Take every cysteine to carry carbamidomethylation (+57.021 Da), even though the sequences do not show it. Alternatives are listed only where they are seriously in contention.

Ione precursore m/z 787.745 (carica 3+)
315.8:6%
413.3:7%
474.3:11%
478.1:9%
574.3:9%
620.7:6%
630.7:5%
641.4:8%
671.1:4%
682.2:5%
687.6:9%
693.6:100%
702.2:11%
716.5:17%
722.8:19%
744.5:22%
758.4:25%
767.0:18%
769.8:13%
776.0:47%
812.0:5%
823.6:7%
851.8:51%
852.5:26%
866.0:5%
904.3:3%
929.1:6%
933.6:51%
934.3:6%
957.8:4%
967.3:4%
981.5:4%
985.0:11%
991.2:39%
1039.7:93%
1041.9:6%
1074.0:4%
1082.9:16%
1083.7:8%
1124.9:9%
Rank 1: (+26.02)-LGSPDYGNSALLSLPGYRPTTR (85%)
Modifications: an acetaldehyde adduct on the N-terminus
Calculated monoisotopic mass: 2360.2125 Da
Matched intensity: 69%
Taxon: Homo sapiens
Residues the ladder does not order: L1-G2, N8-A10, S13-Y17, P19-R22
Peak assignments:
y(5)++ 315.8
y(4) 474.3
y(10)++ 574.3
y(11)++ 630.7
b(6)-H2O 641.4
y(12)++ 687.6
y(19)+++ 693.6
b(7) or y(20)-H2O+++ 716.5
y(20)+++ or y(13)++ 722.8
b(16)-H2O++ 776.0
y(15)++ 823.6
y(16)++ 851.8
y(17)++ 933.6
y(18)++ 991.2
y(19)++ 1039.7
y(20)-H2O++ 1074.0
y(20)++ 1082.9

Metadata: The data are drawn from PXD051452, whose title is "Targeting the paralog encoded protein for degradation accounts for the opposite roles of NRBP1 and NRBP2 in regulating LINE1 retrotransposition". Sample: Homo sapiens. Sample conditions: strain: MCF-7; material: cells; extract: immunoprecipitate, in-gel trypsin digest. The sample was digested using trypsin. Expect fragment mass errors of up to 0.5 m/z.